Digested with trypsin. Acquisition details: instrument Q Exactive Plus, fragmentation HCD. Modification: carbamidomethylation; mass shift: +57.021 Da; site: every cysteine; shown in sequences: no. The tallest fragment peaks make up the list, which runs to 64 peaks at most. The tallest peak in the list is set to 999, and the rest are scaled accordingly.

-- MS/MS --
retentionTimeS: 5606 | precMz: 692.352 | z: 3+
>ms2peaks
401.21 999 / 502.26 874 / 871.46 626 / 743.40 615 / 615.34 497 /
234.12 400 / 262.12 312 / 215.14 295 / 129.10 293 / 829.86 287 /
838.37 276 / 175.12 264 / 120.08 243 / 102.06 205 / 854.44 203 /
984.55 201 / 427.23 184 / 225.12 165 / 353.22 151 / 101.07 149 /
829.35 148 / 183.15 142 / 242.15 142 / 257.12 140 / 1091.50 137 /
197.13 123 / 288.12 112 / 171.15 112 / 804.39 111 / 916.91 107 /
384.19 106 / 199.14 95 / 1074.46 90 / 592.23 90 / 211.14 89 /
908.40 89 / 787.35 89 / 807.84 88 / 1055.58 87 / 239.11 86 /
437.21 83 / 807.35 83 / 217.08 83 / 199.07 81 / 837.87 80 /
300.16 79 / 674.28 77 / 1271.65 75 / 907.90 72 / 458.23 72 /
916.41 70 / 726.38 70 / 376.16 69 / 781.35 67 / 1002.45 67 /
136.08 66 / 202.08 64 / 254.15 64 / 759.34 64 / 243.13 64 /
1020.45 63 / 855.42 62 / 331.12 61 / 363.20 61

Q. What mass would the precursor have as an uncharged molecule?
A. 2074.034 Da, the result of (m/z minus 1.00728) times 3.

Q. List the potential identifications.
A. NFNSEVLSEAIQQLTPER [secure]

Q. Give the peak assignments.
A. 401.21: y(3), 502.26: y(4), 871.46: y(7), 743.40: y(6), 615.34: y(5), 234.12: a(2), 262.12: b(2), 215.14: LT internal, 175.12: y(1), 120.08: Imm-F, 102.06: Imm-E, 854.44: y(7)-NH3, 984.55: y(8), 427.23: y(7)-H2O 2+, 101.07: Imm-Q, 242.15: IQ internal, 257.12: QQ internal, 1091.50: b(10), 197.13: LT-H2O internal, 288.12: SEA internal, 804.39: b(7), 384.19: y(3)-NH3, 1074.46: b(10)-NH3, 592.23: b(5), 787.35: b(7)-NH3, 1055.58: y(9), 217.08: SE internal, 199.07: SE-H2O internal, 674.28: b(6)-NH3, 1271.65: y(11), 726.38: y(6)-NH3, 376.16: b(3), 1002.45: b(9)-H2O, 202.08: NS internal, 1020.45: b(9), 331.12: NSE internal, 363.20: y(6)-H2O 2+

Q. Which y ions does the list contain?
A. y1, y3, y4, y5, y6, y7, y8, y9 and y11.